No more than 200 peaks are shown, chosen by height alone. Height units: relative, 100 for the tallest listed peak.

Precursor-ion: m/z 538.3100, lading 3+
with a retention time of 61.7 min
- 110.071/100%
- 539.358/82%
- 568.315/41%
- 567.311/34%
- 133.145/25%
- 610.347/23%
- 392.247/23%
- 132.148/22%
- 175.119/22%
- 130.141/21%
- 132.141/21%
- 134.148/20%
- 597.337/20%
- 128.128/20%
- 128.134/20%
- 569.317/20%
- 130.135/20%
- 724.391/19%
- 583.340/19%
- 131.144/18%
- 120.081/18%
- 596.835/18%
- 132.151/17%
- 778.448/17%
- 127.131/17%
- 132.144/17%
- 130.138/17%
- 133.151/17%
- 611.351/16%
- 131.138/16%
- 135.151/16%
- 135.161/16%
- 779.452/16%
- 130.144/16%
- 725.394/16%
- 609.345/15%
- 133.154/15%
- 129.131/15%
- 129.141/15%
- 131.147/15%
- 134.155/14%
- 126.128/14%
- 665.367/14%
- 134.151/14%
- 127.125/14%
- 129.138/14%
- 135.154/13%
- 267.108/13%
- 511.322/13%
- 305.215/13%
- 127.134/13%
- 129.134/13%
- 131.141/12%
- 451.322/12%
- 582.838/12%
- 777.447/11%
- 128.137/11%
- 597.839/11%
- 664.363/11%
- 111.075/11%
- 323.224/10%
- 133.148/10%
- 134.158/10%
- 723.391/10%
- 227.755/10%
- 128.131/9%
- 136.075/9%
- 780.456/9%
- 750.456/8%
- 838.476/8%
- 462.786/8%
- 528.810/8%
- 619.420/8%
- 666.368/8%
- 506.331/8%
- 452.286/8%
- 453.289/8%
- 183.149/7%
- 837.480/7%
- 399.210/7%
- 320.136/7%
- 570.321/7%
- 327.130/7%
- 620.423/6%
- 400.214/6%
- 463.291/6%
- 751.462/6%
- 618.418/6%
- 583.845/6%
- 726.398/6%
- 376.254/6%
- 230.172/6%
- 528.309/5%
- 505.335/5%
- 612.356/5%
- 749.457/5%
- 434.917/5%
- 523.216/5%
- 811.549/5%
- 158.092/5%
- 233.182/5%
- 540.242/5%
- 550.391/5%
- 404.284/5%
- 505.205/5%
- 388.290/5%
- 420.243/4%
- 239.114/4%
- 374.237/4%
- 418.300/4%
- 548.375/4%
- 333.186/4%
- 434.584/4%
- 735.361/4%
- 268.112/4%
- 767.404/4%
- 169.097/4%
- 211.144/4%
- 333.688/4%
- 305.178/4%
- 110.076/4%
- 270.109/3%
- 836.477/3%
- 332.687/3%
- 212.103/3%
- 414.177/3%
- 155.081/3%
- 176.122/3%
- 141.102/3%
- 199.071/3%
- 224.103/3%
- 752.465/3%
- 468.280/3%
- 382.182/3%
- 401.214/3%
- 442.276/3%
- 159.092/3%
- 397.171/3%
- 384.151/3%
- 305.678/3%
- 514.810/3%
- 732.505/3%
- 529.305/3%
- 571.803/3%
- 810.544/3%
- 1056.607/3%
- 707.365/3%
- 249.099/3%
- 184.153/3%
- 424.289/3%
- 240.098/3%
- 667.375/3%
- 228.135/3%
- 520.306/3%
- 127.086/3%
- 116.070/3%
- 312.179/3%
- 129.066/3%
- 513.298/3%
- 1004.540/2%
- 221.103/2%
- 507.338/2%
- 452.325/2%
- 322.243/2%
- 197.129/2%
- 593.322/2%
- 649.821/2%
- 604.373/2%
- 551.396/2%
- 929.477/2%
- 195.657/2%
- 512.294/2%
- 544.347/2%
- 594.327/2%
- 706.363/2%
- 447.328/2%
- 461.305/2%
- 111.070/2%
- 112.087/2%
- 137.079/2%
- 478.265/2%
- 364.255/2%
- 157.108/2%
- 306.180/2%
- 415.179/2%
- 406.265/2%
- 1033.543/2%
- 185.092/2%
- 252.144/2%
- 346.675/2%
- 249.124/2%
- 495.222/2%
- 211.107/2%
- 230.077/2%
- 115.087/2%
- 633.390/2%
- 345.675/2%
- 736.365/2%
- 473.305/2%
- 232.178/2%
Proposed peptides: {"[TMTpro]-FDPLINPISHR": "99%"}
Calculated monoisotopic mass: 1611.9058 Da | Precursor error: +1.5 ppm | Share of listed intensity explained: 49% | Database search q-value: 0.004 | Protein match: Pre-mRNA-processing-splicing factor 8 (PRPF8, Q6P2Q9) | Protein positions: 352-362 | Taxon: Homo sapiens | Precursor neutral mass: 1611.908 Da | Specificity: one end was not made by the enzyme
Explained peaks:
  175.12 y1
  312.18 y2
  399.21 y3
  512.29 y4
  609.35 y5
  305.18 y5^2+
  723.39 y6
  836.48 y7
  452.29 b1
  567.31 b2
  664.36 b3
  777.45 b4
  157.11 y1-H2O
  158.09 y1-NH3
  382.18 y3-NH3
  706.36 y6-NH3
  514.81 y9-H2O^2+
  424.29 a1
  749.46 a4
  110.07 imm. H
  112.09 imm. R-NH3
  120.08 imm. F
  305.22 intact tag
  126.13 reporter ion
  127.13 reporter ion
  127.13 reporter ion
  127.13 reporter ion
  128.13 reporter ion
  128.13 reporter ion
  128.13 reporter ion
  128.14 reporter ion
  129.13 reporter ion
  129.13 reporter ion
  129.14 reporter ion
  129.14 reporter ion
  130.14 reporter ion
  130.14 reporter ion
  130.14 reporter ion
  130.14 reporter ion
  131.14 reporter ion
  131.14 reporter ion
  131.14 reporter ion
  131.15 reporter ion
  132.14 reporter ion
  132.14 reporter ion
  132.15 reporter ion
  132.15 reporter ion
  133.15 reporter ion
  133.15 reporter ion
  133.15 reporter ion
  133.15 reporter ion
  134.15 reporter ion
  134.15 reporter ion
  134.16 reporter ion
  134.16 reporter ion
  135.15 reporter ion
  135.15 reporter ion
  135.16 reporter ion
  111.08 imm. H M+1
  176.12 y1 M+1
  305.68 y5^2+ M+1
  306.18 y5^2+ M+2

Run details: Sample: Homo sapiens. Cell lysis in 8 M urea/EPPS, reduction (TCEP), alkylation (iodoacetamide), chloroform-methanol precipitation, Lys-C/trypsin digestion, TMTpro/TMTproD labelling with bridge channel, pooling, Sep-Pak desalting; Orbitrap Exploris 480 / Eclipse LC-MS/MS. The protease here was trypsin. Tandem mass spectra were obtained by HCD.